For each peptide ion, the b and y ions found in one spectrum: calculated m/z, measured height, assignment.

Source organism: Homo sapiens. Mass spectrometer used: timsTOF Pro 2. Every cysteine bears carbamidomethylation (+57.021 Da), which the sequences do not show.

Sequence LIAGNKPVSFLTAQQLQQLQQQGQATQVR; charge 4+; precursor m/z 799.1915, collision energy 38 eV
402.246 44 y3
503.294 44 y4
508.268 79 y9++
514.300 39 b10++
692.868 66 y12++
756.898 73 y13++
759.411 42 y7
784.943 100 b15++
793.493 55 b8
841.485 59 b16++
880.525 28 b9
887.469 90 y8
1015.528 37 y9
1027.594 54 b10
1143.587 33 y10

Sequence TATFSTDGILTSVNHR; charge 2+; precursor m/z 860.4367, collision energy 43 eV
312.178 93 y2
426.221 90 y3
713.369 65 y6
781.336 68 b8
826.453 100 y7

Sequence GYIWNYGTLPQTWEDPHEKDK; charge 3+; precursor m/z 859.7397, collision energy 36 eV
334.176 14 b3
520.255 40 b4
634.298 42 b5
753.389 37 y6
755.352 75 y12++
811.894 100 y13++
890.929 65 y15++
1029.971 64 b17++
1122.521 89 y18++

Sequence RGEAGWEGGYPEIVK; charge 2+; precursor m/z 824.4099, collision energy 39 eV
246.181 65 y2
359.265 100 y3
585.361 74 y5
843.374 72 b8
900.396 54 b9
991.509 75 y9
1063.459 63 b10
1289.555 65 b12

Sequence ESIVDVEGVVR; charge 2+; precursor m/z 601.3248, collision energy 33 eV
330.166 10 b3
430.277 35 y4
544.261 32 b5
559.320 57 y5
658.388 28 y6
773.415 100 y7
872.484 31 y8
985.568 12 y9
1072.600 30 y10

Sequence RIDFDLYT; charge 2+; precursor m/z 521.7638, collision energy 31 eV
283.129 13 y2
385.219 36 b3
532.288 13 b4
647.315 100 b5
760.399 47 b6
923.462 26 b7

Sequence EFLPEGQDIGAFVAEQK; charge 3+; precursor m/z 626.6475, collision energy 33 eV
277.118 20 b2
287.663 63 y5++
390.202 36 b3
404.214 53 y3
425.227 100 y8++
475.251 70 y4
487.255 25 b4
574.320 83 y5
673.319 40 b6
721.388 54 y6
744.870 42 y14++
792.425 48 y7
801.412 39 y15++
849.446 60 y8
916.405 63 b8
962.531 25 y9
1086.510 24 b10
1157.547 38 b11

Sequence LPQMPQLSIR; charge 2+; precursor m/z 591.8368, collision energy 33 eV
339.203 69 b3
470.243 68 b4
488.319 67 y4
616.378 30 y5
713.430 100 y6
844.471 40 y7
972.530 38 y8

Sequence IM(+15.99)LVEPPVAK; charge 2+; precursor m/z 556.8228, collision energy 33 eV
261.127 43 b2
374.211 63 b3
414.271 29 y4
511.324 100 y5
640.366 51 y6
739.435 23 y7
852.519 27 y8
999.554 29 y9

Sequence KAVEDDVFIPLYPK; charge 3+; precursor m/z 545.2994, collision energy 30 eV
244.166 4 y2
407.229 30 y3
520.313 52 y4
614.335 65 b11++
617.366 100 y5
658.304 19 b6
730.450 19 y6
757.373 52 b7
877.518 27 y7
904.441 99 b8

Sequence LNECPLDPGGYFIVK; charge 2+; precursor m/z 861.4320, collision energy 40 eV
246.181 65 y2
357.177 56 b3
506.334 39 y4
517.208 51 b4
727.344 61 b6
783.440 48 y7
842.371 91 b7
880.493 100 y8
995.520 33 y9
1053.467 34 b10
1108.604 49 y10
1205.656 49 y11
1365.687 8 y12